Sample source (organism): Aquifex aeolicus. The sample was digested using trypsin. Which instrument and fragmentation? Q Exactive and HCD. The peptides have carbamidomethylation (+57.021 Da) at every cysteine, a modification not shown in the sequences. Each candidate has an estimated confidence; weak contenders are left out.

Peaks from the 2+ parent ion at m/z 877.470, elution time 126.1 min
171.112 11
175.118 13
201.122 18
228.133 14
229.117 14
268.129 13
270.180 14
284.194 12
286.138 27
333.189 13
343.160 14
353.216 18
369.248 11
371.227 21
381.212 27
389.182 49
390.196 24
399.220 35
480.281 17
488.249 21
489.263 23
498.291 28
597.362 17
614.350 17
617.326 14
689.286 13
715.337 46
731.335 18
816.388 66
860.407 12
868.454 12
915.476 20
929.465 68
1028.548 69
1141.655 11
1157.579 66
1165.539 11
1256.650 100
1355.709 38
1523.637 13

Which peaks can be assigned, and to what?
171.11 -> int. GL, 175.12 -> y1+, 201.12 -> a2+, 229.12 -> b2+, 268.13 -> b3-H2O+, 270.18 -> int. VGL, 286.14 -> b3+, 369.25 -> int. VGLV, 371.23 -> a4+, 381.21 -> b4-H2O+, 399.22 -> b4+, 480.28 -> b5-H2O+, 498.29 -> b5+, 597.36 -> b6+, 715.34 -> y6+, 816.39 -> y7+, 868.45 -> prec-H2O++, 929.47 -> y8+, 1028.55 -> y9+, 1157.58 -> y10+, 1256.65 -> y11+, 1355.71 -> y12+

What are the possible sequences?
1. EVGLVVEVITPEQEGR [secure]

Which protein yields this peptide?
Exopolyphosphatase (ppx, O67040), residues 106 to 121.

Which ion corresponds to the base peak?
The peak at m/z 1256.650 is y11+: the last 11 residues (VEVITPEQEGR), charge 1+.